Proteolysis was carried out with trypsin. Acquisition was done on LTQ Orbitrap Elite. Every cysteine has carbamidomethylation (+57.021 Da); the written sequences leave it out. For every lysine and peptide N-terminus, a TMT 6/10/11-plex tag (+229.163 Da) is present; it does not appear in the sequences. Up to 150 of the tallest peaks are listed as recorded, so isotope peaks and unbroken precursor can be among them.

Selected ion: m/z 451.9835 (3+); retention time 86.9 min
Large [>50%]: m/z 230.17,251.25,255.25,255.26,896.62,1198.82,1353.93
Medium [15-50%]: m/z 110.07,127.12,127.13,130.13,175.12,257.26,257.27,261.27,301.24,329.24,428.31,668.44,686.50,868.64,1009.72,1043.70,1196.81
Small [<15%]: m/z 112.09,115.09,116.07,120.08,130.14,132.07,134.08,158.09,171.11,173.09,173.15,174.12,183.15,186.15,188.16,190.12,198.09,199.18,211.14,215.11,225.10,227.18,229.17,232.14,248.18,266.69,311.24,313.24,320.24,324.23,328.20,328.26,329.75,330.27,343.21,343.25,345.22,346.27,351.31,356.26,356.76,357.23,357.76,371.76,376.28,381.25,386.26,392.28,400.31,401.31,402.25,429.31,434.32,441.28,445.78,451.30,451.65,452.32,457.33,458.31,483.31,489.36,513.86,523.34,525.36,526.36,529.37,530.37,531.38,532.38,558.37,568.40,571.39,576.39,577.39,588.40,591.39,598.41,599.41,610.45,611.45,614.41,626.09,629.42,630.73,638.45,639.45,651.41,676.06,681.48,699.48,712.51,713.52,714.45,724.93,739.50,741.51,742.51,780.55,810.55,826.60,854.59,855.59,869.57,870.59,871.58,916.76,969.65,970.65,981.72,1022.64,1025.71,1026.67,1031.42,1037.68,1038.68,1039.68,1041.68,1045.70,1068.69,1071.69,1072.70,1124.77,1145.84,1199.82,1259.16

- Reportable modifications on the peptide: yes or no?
  No, none to report.

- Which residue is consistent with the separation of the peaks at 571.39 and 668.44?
  The observed gap, 97.05, agrees with the residue mass of proline (P), 97.05.

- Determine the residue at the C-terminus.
  Arginine (R)

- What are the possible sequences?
  #1 VKPIIIGR, confident

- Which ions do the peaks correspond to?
  y1: 175.12
y2: 232.14
y3: 345.22
y4: 458.31
y5: 571.39
y6: 668.44
y7: 1025.71
b1: 329.24
b2: 686.50
b3++: 392.28
b5: 1009.72
y1-NH3: 158.09
y2-NH3: 215.11
y3-NH3: 328.20
y4-NH3: 441.28
y6-NH3: 651.41
a1: 301.24
a5: 981.72
parent: 1353.93
int(PII): 324.23
int(KPI): 568.40
int(KPII): 681.48
immonium R-NH3: 112.09
whole tag: 230.17
reporter ion: 127.12
reporter ion: 127.13
reporter ion: 130.13
reporter ion: 130.14